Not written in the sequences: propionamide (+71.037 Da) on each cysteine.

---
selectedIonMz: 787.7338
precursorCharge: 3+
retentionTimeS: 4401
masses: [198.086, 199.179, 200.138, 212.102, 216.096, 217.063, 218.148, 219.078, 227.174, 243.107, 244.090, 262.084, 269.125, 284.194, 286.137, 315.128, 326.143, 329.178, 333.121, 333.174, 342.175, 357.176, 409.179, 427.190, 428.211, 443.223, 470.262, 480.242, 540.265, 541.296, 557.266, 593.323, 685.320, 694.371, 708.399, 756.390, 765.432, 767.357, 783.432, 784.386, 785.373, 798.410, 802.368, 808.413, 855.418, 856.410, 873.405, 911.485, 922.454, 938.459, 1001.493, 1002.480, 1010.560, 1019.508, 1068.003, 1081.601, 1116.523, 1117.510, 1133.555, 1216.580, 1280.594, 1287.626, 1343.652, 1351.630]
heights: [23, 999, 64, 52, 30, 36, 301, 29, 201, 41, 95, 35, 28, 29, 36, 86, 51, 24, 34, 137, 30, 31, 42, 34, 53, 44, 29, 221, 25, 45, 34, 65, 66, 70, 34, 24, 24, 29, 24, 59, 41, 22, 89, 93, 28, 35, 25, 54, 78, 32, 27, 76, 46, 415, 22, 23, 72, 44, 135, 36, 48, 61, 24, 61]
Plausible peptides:
1) LIGDAAKNQVAM[+15.9949]NPNNTIFDAK (confident)
Modified residues: oxidation on M12
Chemical formula: C101H165N29O34S
Share of listed intensity explained: 84%
Cleavages seen: 17 of 21
Neutral mass: 2360.180 Da
Residues the ladder does not order: D4-A5, K7-N8, A21-K22
Fragment annotation: 218.148 y2 | 333.174 y3 | 480.242 y4 | 593.323 y5 | 694.371 y6 | 808.413 y7 | 922.454 y8 | 1019.508 y9 | 1133.555 y10 | 1280.594 y11 | 1351.630 y12 | 1068.003 y20^2+ | 227.174 b2 | 284.194 b3 | 470.262 b5 | 541.296 b6 | 783.432 b8 | 911.485 b9 | 1010.560 b10 | 1081.601 b11 | 200.138 y2-H2O | 1001.493 y9-H2O | 1002.480 y9-NH3 | 1116.523 y10-NH3 | 1216.580 y11-CH4SO | 1287.626 y12-CH4SO | 765.432 b8-H2O | 199.179 a2 | 198.086 internal-NT-H2O | 212.102 internal-NP | 216.096 internal-NT | 219.078 internal-AM[+15.9949] | 243.107 internal-NQ | 244.090 internal-GDA | 262.084 internal-M[+15.9949]N | 286.137 internal-IGD | 315.128 internal-GDAA | 326.143 internal-NPN | 329.178 internal-NTI | 333.121 internal-AM[+15.9949]N | 342.175 internal-NQV | 357.176 internal-IGDA | 427.190 internal-PNNT | 443.223 internal-NNTI

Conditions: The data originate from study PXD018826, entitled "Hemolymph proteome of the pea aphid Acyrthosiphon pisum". Sample: Acyrthosiphon pisum. The study asks whether facultative bacterial symbionts of the pea aphid affect phenoloxidase, a key innate immune enzyme, in hemolymph under normal and stressed conditions. For the proteomics part, cell-free hemolymph pooled from adults of one aphid clone was separated on 2D gels and major spots were identified by LC-MS/MS. Peptides were generated by digestion with trypsin. The instrument in this experiment was Q Exactive.